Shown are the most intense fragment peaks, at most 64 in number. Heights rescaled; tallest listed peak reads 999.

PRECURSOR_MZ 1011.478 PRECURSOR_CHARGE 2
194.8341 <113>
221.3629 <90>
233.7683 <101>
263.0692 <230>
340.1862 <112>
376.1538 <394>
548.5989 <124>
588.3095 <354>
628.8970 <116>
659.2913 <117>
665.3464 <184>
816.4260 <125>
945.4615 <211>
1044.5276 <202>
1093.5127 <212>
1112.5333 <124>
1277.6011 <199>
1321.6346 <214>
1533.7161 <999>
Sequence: IDM[+15.9949]IPDNYVELDVENAR (prob. 90%)
Mods: oxidation on M3
Formula: C86H136N22O32S
Calculated monoisotopic mass: 2020.9412 Da
Explained intensity: 65%
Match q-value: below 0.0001
Source protein: Probable transcriptional regulatory protein CT1665 (CT1665, Q8KBW7)
Measured neutral mass: 2020.941 Da
Peak assignments: 263.0692 int DM[+15.9949] | 376.1538 b3 | 588.3095 y5 | 816.4260 y7 | 945.4615 y8 | 1044.5276 y9 | 1321.6346 y11 | 1533.7161 b13

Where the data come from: The sample originates from Chlorobaculum tepidum TLS. Recorded for this sample: material: whole cell lysate; time: 40 hours post incubation. enzyme=trypsin. Fragment ions were generated by HCD.